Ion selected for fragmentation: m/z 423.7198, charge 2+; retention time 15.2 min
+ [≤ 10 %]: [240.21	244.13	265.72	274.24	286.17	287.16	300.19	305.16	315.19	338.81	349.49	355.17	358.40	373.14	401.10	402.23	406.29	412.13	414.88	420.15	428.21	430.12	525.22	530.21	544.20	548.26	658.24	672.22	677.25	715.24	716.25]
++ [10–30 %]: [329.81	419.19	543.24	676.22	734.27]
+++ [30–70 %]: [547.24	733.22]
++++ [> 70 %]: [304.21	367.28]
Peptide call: LGEKDER
Confidence: 99%
Next best: none close
Formula: C34H59N11O14
Explained intensity: 90%
Bonds covered: 6 of 6
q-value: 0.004
Species: Bacillus subtilis
Neutral mass: 845.425 Da
Specificity: one end was not made by the enzyme
Order not fixed by the main ion series: none
Explained peaks: y4++ 274.24; y2-H2O 286.17; y2-NH3 287.16; b3 300.19; y2 304.21; y5-H2O++ 329.81; y5++ 338.81; y6++ 367.28; precursor-H2O++ 414.88; y3 419.19; y3 isotope 420.15; b4 428.21; b5-H2O 525.22; y4-NH3 530.21; b5 543.24; b5 isotope 544.20; y4 547.24; y4 isotope 548.26; y5-H2O 658.24; b6 672.22; y5 676.22; y5 isotope 677.25; y6-H2O 715.24; y6-NH3 716.25; y6 733.22; y6 isotope 734.27

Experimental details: The sample derives from Bacillus subtilis subsp. subtilis NCIB 3610 = ATCC 6051 = DSM 10. The sample: strain: NCIB 3610; material: pellicle biofilm cells; time: 32 h. Proteins were proteolysed with trypsin. The fragments were produced by HCD. Fragment masses are of low resolution, good to about 0.5 m/z.